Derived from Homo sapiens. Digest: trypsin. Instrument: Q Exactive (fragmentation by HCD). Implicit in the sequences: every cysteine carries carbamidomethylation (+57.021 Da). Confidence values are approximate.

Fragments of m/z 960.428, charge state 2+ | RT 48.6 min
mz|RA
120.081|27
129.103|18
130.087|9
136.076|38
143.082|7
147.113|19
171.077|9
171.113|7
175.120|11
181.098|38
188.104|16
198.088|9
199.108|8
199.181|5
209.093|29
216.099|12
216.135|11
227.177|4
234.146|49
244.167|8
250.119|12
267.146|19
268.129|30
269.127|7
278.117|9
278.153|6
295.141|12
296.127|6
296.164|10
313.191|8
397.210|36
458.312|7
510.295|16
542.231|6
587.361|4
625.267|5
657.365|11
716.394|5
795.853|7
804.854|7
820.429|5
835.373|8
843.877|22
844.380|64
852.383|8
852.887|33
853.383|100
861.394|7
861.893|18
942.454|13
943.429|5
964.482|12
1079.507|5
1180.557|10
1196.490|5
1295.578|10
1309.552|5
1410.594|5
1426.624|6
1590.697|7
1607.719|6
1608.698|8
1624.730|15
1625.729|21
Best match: none found